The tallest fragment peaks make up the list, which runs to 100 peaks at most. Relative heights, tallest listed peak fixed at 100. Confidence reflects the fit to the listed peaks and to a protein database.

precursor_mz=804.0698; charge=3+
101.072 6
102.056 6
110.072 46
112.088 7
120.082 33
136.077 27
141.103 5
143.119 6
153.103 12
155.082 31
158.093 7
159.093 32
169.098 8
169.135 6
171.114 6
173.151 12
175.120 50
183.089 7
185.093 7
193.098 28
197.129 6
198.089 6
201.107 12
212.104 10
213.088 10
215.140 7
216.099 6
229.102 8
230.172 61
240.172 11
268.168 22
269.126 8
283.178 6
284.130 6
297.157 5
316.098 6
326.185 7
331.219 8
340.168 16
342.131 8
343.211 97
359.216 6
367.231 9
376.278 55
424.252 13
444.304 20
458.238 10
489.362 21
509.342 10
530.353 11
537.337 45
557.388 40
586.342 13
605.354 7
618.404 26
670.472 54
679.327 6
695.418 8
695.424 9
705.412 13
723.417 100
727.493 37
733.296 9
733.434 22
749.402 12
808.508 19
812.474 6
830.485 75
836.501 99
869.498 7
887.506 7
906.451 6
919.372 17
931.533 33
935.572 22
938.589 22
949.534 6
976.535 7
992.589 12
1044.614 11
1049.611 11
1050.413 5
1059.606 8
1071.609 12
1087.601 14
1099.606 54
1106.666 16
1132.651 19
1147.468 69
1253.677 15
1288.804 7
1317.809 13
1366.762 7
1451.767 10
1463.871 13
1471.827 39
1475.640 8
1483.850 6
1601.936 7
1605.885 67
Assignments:
110.072,immonium H
112.088,immonium R-NH3
158.093,y1-NH3
159.093,immonium W
175.120,y1
198.089,int(GGT-H2O)
216.099,int(GGT)
230.172,intact tag
326.185,y3-NH3
343.211,y3
367.231,b1
424.252,b2
458.238,y4
509.342,a3
537.337,b3
695.424,a4
705.412,b4-H2O
723.417,b4
733.296,y6
808.508,a5
836.501,b5
919.372,y7
935.572,b6
992.589,b7
1049.611,b8
1050.413,y8
1132.651,b9-H2O
1147.468,y9
1475.640,y13
Candidate: (+229.16)-HGIWLVGGTLPMWC(+57.02)DDPAR [0.99]
Mods: a TMT 6/10/11-plex tag on the N-terminus and carbamidomethylation on C14 | Share of listed intensity explained: 41% | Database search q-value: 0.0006 | Protein: Carbon-nitrogen hydrolase family protein (nit, Q0KCK5) | Position in protein: 84-102 | Taxon: Cupriavidus necator | Stretches of unproven order: T9-L10, C14-D15, P17-A18

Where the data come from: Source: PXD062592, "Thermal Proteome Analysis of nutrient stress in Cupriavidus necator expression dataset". The sample was obtained from Cupriavidus necator H16. Enzyme: trypsin. The peptides were measured on Q Exactive. Multiply charged fragments may be listed at their singly charged m/z, since the data were charge-deconvoluted.